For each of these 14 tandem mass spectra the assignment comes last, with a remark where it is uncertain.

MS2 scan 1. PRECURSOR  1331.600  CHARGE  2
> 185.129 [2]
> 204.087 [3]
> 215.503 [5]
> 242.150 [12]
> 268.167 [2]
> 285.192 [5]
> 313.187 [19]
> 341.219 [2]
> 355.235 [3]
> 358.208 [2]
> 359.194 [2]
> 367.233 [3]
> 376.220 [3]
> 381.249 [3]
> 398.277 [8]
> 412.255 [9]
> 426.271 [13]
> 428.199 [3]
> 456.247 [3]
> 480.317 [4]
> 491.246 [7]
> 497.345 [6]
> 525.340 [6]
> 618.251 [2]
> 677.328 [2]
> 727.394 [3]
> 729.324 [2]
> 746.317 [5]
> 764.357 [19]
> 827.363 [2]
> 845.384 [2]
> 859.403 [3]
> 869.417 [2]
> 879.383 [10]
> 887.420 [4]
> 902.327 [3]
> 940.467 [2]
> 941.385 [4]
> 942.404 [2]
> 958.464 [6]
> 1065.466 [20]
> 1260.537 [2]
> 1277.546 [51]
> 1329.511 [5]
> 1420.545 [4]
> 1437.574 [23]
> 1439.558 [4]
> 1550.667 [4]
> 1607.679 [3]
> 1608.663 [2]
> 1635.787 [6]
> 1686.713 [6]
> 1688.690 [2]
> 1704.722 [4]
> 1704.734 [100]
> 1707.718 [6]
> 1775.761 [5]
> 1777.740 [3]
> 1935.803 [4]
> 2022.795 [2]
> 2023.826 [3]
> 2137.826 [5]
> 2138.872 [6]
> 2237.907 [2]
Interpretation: ALGALVDSC[Carbamidomethyl]APGLC[Carbamidomethyl]PDWDSWDQTK
Estimated probability: 0.99
Assigned peaks:
1704.734 y14
1277.546 y10
1437.574 y11
1065.466 y8
313.187 b4
764.357 y6
426.271 b5
242.150 b3
879.383 y7
398.277 a5
491.246 y4
525.340 b6
497.345 a6
958.464 b10
1686.713 y14-H2O
285.192 a4
1775.761 y15
1420.545 y11-NH3
1550.667 y12
1935.803 y16
887.420 b9
1607.679 y13
376.220 y3
727.394 b8
428.199 PGLC[Carbamidomethyl] internal
355.235 LGAL internal
341.219 GALV internal
869.417 b9-H2O
677.328 y5
185.129 b2
359.194 y3-NH3
940.467 b10-H2O
268.167 PGL internal
358.208 y3-H2O

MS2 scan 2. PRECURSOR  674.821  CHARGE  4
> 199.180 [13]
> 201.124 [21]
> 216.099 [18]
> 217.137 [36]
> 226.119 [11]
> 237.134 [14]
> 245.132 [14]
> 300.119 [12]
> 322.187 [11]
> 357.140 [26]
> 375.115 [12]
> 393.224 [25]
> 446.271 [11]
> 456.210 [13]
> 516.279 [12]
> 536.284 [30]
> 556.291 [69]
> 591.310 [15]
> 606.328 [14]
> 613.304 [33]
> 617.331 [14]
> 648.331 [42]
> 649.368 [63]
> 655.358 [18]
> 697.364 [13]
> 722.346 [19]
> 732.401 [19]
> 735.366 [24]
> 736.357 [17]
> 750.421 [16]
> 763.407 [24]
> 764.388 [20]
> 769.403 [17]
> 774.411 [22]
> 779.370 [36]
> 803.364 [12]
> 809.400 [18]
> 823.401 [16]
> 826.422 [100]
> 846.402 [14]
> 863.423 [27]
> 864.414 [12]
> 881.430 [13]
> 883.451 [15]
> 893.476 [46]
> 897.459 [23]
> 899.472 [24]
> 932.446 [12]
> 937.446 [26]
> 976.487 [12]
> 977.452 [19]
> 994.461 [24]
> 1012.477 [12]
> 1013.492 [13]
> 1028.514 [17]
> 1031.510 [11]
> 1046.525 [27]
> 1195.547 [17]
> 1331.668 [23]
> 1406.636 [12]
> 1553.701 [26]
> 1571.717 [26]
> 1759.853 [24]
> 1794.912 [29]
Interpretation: no confident match

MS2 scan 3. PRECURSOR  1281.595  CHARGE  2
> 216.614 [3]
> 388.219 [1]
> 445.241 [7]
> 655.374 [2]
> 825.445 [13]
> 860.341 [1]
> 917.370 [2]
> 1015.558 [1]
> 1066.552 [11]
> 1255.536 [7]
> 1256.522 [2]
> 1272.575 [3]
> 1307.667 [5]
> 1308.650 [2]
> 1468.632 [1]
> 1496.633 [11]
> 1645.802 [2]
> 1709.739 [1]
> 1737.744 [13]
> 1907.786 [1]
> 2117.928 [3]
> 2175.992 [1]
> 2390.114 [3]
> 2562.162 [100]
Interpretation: GDRGESGNSGPP[Oxidation]GAP[Oxidation]GAP[Oxidation]GAP[Oxidation]GPIGPSGK
Estimated probability: 0.35
Assigned peaks:
2562.162 p
825.445 y9
1737.744 b20
1496.633 b17
1066.552 y12
445.241 y5
1255.536 b14
1307.667 y15
2390.114 y27
2117.928 b24
1272.575 p-H2O²⁺
917.370 b10
1645.802 y19
655.374 y7
860.341 b9
388.219 y4
1709.739 a20
1907.786 b22
1468.632 a17

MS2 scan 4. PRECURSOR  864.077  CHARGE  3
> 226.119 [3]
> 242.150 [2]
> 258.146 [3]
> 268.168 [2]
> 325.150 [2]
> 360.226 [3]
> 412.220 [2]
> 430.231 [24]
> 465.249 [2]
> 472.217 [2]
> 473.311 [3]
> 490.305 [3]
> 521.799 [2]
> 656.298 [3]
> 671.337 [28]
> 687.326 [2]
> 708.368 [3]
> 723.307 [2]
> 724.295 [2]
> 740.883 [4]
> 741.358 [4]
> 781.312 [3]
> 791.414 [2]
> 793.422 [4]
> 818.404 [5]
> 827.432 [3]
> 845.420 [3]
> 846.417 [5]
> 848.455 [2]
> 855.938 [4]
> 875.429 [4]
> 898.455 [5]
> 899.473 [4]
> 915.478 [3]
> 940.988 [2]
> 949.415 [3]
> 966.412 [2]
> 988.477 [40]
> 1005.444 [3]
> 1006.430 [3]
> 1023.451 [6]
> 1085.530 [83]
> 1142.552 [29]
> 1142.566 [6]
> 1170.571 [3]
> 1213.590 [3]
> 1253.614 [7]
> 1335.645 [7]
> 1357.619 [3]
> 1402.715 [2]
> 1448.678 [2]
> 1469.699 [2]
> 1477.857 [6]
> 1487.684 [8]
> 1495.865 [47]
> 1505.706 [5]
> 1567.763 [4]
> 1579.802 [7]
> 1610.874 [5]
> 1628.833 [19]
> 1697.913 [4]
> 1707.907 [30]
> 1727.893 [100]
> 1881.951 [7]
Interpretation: GADGNTGPAGPAGPLGSAGPP[Oxidation]GFP[Oxidation]GAP[Oxidation]GP[Oxidation]K
Estimated probability: 0.40
Assigned peaks:
1085.530 y11
988.477 y10
1142.552 y12
671.337 y7
430.231 y4
1487.684 b19-H2O
1023.451 b13
1505.706 b19
818.404 y8
875.429 y9
1213.590 y13
1006.430 b13-NH3
1005.444 b13-H2O
226.119 GPA internal
781.312 b10-NH3
258.146 LGS internal
724.295 b9-NH3
242.150 y2-H2O
268.168 GPL internal
325.150 GPP[Oxidation]G internal
1448.678 b18
723.307 b9-H2O
412.220 y4-H2O

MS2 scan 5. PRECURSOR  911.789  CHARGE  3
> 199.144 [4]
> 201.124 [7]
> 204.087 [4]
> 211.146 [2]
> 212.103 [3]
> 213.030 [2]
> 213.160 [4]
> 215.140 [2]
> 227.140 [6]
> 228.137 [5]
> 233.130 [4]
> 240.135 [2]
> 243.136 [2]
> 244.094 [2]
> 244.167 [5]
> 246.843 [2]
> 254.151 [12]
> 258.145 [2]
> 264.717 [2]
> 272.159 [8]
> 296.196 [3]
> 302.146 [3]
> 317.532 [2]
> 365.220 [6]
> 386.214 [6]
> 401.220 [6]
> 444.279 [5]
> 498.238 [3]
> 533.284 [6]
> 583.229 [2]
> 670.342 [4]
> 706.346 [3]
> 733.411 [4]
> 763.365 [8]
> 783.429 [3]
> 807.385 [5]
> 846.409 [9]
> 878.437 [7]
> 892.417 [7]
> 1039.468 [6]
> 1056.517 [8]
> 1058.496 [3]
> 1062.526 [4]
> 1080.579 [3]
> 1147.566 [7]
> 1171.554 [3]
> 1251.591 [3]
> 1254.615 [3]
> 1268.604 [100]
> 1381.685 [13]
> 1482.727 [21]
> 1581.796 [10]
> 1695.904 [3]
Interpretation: [Carbamidomethyl]-ITFTNEEFLVTLPDGSEIHFPNR
Estimated probability: 0.70
Assigned peaks:
1268.604 y11
1482.727 y13
1381.685 y12
254.151 b2-H2O
1581.796 y14
1056.517 y9
763.365 b6
272.159 b2
201.124 VT internal
892.417 b7
386.214 y3
1039.468 b8
533.284 y4
401.220 b3-H2O
244.167 a2
670.342 y5
213.160 LV internal
783.429 y6
1251.591 y11-NH3
1171.554 y10
212.103 PN internal
215.140 TL internal
243.136 EI internal
244.094 NE internal
211.146 LP internal

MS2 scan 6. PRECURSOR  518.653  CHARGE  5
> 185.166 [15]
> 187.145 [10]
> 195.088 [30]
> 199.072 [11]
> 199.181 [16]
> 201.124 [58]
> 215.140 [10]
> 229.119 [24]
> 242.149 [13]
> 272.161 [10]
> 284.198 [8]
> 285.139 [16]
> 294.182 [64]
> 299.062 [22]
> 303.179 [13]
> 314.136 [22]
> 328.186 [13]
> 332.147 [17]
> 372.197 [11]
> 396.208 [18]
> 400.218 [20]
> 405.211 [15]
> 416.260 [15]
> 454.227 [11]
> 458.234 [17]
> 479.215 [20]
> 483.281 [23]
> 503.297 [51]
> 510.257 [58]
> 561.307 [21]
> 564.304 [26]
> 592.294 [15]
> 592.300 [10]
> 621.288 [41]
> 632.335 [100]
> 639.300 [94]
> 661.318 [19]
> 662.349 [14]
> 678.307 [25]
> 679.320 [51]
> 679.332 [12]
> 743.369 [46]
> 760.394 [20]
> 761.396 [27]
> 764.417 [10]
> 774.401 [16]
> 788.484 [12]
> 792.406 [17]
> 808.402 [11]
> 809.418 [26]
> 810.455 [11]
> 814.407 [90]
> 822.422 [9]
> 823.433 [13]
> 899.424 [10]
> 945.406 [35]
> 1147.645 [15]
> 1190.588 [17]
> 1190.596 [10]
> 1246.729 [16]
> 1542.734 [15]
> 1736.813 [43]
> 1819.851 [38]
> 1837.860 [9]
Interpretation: GHHFLSITGDKFH[Carbamidomethyl]SDTIESEFK
Estimated probability: 0.35
Lower-ranked matches: GHHFLSITGDK[Carbamidomethyl]FHSDTIESEFK (confidence 0.35)
The site of the modification is ambiguous.
Assigned peaks (top candidate):
639.300 y5
294.182 y2
510.257 y4
1736.813 b15
621.288 y5-H2O
1819.851 b16-H2O
195.088 b2
564.304 a5
314.136 b3-H2O
479.215 b4
661.318 b6-H2O
332.147 b3
774.401 b7-H2O
405.211 y3-H2O
679.332 b6
272.161 ITG internal
592.300 b5
899.424 y15²⁺
1837.860 b16

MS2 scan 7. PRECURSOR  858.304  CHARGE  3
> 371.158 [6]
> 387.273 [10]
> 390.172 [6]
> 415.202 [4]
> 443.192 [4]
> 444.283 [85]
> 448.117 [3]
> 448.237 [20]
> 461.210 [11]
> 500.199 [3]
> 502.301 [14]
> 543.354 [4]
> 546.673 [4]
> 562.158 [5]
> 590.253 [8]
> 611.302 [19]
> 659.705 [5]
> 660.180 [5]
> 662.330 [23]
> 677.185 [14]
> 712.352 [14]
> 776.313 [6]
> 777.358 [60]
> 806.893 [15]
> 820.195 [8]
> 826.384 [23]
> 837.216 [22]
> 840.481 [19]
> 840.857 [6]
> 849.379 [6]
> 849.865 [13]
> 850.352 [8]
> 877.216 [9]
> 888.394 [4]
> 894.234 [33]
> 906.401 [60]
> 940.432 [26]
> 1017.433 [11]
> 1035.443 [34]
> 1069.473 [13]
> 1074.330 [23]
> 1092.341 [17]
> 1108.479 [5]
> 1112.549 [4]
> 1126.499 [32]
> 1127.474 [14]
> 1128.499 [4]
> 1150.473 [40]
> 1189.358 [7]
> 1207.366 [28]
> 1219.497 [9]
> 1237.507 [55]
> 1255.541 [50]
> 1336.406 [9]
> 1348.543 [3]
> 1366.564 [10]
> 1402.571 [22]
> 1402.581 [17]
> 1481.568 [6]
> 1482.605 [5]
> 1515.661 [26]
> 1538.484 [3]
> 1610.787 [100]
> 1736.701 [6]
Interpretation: C[Carbamidomethyl]N[Deamidated]GDNDC[Carbamidomethyl]GPTDESDEEDC[Carbamidomethyl]DVIR
Estimated probability: 0.95
Assigned peaks:
906.401 y7
777.358 y6
1237.507 y10
1150.473 y9
1035.443 y8
894.234 b8
1207.366 b11
662.330 y5
1074.330 b10-H2O
837.216 b7
1092.341 b10
677.185 b6
502.301 y4
1017.433 y8-H2O
1366.564 y11
387.273 y3
1219.497 y10-H2O
877.216 b8-NH3
1336.406 b12
820.195 b7-NH3
1189.358 b11-H2O
1481.568 y12
1736.701 y15
371.158 GPTD internal
562.158 b5
888.394 y7-H2O
448.117 b4
1538.484 b14
1348.543 y11-H2O

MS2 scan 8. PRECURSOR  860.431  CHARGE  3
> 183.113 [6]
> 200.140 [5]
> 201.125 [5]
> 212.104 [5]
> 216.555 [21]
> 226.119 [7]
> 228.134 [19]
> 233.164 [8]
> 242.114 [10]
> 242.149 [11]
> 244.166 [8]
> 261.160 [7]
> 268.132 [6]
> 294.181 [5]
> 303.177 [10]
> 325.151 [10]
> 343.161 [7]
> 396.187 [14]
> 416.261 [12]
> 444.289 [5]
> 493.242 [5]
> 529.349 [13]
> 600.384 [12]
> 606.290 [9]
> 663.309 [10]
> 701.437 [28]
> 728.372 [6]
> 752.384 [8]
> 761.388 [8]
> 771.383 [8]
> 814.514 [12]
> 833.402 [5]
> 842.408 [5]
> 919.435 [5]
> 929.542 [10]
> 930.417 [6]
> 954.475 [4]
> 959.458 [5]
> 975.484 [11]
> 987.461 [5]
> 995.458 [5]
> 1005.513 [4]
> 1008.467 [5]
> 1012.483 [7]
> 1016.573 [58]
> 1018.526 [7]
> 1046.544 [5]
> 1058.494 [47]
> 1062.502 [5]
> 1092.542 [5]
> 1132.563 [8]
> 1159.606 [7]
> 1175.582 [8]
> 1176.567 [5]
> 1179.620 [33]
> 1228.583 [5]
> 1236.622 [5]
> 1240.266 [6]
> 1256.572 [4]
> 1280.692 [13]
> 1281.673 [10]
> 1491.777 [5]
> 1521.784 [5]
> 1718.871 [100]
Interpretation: AGPP[Oxidation]GPP[Oxidation]GPP[Oxidation]GQP[Oxidation]GATYSDITALIQR
Estimated probability: 0.65
Assigned peaks:
1016.573 y9
1058.494 b12
1179.620 y10
701.437 y6
396.187 b5
529.349 y4
1280.692 y11
600.384 y5
814.514 y7
416.261 y3
242.149 IQ internal
325.151 GPP[Oxidation]G internal
303.177 y2
242.114 QP[Oxidation] internal
663.309 b8
929.542 y8
606.290 b7
761.388 y14²⁺
752.384 y14-H2O²⁺
226.119 b3
343.161 P[Oxidation]GAT internal
930.417 b11
1228.583 b14
493.242 b6
1521.784 y14
1092.542 y21²⁺

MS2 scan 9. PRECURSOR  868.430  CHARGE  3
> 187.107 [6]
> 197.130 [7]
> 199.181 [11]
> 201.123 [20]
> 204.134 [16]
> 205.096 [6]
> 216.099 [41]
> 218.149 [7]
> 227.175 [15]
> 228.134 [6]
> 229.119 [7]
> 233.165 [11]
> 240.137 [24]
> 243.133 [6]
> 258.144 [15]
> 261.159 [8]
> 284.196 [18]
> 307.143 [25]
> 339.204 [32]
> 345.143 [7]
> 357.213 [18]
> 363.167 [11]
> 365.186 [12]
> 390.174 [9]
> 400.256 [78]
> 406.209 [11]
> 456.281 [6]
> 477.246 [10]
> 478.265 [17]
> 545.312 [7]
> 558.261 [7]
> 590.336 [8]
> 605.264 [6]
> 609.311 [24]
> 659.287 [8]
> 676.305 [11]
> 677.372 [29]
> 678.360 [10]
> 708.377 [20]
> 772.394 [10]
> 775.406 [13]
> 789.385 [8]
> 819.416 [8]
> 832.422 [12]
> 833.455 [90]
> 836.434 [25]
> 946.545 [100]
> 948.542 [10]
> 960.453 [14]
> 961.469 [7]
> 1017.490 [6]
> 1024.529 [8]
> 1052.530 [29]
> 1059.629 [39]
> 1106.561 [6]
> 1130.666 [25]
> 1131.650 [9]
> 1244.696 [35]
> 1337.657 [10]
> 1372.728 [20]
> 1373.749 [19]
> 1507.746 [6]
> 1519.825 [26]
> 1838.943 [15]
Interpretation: GVTVVIGNHFYN[Deamidated]YDSVQVMLM[Oxidation]AK isolated at M+1
Estimated probability: 0.50
Lower-ranked matches: GVTVVIGN[Deamidated]HFYNYDSVQVMLM[Oxidation]AK isolated at M+1 (confidence 0.30); GVTVVIGNHFYNYDSVQVMLM[Oxidation]AK isolated at M+2 (confidence 0.10)
Either deamidation, or the instrument picked a heavier isotope.
Assigned peaks (top candidate):
339.204 b4-H2O
836.434 y7
240.137 b3-H2O
609.311 y5
708.377 y6
201.123 y2-NH3
357.213 b4
478.265 y4
258.144 b3
365.186 y3
819.416 y7-NH3
545.312 y5-CH4SO
218.149 y2
456.281 b5

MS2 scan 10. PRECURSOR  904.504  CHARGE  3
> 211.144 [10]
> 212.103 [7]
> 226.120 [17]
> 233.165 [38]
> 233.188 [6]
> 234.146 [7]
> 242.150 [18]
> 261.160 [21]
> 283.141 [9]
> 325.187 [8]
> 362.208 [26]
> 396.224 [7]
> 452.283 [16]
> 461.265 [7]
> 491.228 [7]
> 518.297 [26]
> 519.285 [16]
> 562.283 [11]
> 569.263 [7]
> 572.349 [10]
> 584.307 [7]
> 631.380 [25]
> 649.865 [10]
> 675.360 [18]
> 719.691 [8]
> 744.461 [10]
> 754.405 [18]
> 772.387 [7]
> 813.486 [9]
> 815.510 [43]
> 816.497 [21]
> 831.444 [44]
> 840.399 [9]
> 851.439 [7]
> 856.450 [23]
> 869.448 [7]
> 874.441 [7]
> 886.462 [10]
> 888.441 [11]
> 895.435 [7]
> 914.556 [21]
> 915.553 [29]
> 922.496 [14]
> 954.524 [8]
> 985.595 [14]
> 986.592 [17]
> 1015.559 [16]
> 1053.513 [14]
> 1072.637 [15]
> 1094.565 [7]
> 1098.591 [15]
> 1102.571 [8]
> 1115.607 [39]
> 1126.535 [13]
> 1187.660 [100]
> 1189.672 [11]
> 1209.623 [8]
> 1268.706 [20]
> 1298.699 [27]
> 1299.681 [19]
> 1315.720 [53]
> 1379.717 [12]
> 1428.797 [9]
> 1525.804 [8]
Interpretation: FITPLLQSTNPALQN[Deamidated]SAVALLGNLSK
Estimated probability: 0.98
Assigned peaks:
1187.660 y12
1315.720 y13
815.510 y8
1115.607 b10
233.165 a2
1298.699 y13-NH3
518.297 y5
362.208 b3
631.380 y6
261.160 b2
914.556 y9
242.150 LQ internal
986.592 y10 M+1
1072.637 y11
1098.591 b10-NH3
985.595 y10
211.144 PL internal
572.349 b5
744.461 y7
283.141 NPA internal
813.486 b7
1428.797 y14
212.103 NP internal
234.146 y2
396.224 NPAL internal
461.265 y4

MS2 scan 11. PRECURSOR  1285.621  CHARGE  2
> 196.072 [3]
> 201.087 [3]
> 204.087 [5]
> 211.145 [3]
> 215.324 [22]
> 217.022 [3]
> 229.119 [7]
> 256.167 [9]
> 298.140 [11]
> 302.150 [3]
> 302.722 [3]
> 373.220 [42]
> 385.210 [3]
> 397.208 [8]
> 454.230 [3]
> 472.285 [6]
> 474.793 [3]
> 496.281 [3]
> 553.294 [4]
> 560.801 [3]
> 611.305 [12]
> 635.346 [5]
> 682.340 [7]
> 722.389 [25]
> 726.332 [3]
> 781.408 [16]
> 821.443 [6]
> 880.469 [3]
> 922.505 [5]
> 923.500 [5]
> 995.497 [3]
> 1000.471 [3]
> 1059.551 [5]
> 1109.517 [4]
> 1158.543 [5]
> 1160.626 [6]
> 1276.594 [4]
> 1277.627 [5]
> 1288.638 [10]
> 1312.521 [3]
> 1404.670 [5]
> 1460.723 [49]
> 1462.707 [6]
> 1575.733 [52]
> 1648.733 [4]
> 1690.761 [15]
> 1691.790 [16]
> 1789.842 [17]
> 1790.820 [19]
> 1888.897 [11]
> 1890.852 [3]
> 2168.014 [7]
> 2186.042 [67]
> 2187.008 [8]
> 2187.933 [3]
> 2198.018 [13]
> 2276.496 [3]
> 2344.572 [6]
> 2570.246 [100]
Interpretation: GVVEPAEVVDN[Deamidated]GDQTHTVSYVPTR
Estimated probability: 0.90
Lower-ranked matches: GVVEPAEVVDNGDQ[Deamidated]THTVSYVPTR (confidence 0.05)
The site of the modification is ambiguous.
Assigned peaks (top candidate):
2186.042 y20
1575.733 y14
1460.723 y13
373.220 y3
722.389 y6
1789.842 y16
781.408 b8
1690.761 y15
2198.018 b21
611.305 PAEVVD internal
1888.897 y17
298.140 EPA internal
256.167 b3
397.208 VEPA internal
2168.014 y20-H2O
229.119 VE internal
682.340 b7
821.443 y7
472.285 y4
1160.626 y10
923.500 y8 M+1
922.505 y8
1059.551 y9
635.346 y5
1276.594 p-H2O²⁺
553.294 b6
1648.733 b16
880.469 b9
385.210 b4
995.497 b10
1000.471 y18-H2O²⁺
201.087 AE internal

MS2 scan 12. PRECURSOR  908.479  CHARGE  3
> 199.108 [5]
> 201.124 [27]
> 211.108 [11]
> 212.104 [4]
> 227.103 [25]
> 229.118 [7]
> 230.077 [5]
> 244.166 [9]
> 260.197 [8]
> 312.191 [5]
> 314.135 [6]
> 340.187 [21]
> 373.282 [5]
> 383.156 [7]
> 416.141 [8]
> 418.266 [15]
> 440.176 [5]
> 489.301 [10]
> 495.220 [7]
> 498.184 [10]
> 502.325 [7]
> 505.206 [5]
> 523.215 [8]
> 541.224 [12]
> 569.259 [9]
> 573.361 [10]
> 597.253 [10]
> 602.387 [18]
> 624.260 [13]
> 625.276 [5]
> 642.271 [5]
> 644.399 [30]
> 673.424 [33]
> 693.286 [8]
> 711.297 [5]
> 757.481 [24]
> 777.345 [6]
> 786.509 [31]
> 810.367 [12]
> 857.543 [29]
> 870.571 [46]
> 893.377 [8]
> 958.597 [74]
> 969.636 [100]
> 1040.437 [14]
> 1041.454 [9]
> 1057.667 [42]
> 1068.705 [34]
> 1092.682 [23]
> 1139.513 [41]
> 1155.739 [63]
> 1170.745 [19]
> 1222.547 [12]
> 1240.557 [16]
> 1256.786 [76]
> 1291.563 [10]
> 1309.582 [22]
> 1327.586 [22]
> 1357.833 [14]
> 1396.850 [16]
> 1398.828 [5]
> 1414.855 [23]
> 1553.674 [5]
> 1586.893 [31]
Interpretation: NDAN[Deamidated]PATHAFVTSPEIVTALAIAGTLK
Estimated probability: 0.90
Lower-ranked matches: N[Deamidated]DANPATHAFVTSPEIVTALAIAGTLK (confidence 0.05)
The site of the modification is ambiguous.
Assigned peaks (top candidate):
958.597 y10
1057.667 y11
1139.513 b11
673.424 y7
786.509 y8
857.543 y9
201.124 y4-NH3²⁺
1327.586 b13
1309.582 b13-H2O
340.187 PEI internal
1170.745 y12
602.387 y6
1240.557 b12
1396.850 y14
418.266 y4
1040.437 b10
1222.547 b12-H2O
489.301 y5
416.141 b4
260.197 y2
893.377 b9
314.135 SPE internal
777.345 b15²⁺
230.077 b2
1553.674 b15

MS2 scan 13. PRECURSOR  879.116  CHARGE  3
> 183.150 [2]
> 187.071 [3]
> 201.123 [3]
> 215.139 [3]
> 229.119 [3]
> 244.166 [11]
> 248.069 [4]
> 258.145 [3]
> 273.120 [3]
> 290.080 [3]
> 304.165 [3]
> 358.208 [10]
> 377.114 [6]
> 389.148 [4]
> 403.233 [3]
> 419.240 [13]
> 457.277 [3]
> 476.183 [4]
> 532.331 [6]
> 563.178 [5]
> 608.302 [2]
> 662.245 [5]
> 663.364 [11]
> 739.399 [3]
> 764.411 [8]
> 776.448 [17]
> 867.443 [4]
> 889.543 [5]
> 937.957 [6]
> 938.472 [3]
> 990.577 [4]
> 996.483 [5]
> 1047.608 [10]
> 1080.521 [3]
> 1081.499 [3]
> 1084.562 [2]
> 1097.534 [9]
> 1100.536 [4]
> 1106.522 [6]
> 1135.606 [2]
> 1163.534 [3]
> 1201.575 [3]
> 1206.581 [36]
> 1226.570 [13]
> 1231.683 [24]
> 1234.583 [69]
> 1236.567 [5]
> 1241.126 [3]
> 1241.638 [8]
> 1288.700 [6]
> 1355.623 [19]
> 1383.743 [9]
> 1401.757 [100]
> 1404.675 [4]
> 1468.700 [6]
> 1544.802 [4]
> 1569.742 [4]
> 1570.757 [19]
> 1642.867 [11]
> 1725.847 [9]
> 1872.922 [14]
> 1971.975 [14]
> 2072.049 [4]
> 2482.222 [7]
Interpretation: GPP[Oxidation]GRP[Oxidation]GLP[Oxidation]GGDGAP[Oxidation]GPSGTILMLPFR
Estimated probability: 0.65
Assigned peaks:
1401.757 y13
1234.583 b14
1206.581 a14
1231.683 y11
776.448 y6
419.240 y3
663.364 y5
1047.608 y9
1383.743 y13-H2O
764.411 b8
1241.638 y25²⁺ M+1
1288.700 y12
1106.522 b12
532.331 y4
889.543 y7
1404.675 b16
1100.536 b24-NH3²⁺
990.577 y8
1163.534 b13
1241.126 y25²⁺
215.139 TI internal

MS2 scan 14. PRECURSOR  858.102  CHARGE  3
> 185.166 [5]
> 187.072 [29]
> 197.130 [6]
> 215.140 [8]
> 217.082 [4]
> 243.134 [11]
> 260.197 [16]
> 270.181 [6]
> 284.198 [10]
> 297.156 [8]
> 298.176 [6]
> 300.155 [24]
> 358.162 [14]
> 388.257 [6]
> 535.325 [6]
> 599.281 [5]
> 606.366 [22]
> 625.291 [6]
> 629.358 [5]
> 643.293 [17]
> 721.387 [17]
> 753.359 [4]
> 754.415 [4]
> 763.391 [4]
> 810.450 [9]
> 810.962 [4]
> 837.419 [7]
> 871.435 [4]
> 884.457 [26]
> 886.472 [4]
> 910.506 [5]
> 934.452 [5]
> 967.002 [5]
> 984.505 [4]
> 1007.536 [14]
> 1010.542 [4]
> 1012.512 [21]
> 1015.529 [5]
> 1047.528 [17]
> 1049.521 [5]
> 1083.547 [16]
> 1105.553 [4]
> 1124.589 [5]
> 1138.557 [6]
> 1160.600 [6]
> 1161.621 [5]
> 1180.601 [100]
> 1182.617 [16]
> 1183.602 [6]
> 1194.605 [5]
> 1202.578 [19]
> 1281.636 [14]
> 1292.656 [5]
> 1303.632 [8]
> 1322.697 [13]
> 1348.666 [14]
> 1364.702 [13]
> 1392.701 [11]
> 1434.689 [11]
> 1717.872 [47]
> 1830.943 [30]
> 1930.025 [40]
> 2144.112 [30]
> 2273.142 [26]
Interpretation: no peptide assigned

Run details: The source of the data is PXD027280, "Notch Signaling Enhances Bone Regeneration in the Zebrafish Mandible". This one is from Danio rerio. Peptides were produced with trypsin as the protease. Data acquired on Q Exactive HF. Processing: isotope clusters collapsed and converted to charge 1; other peaks left as measured.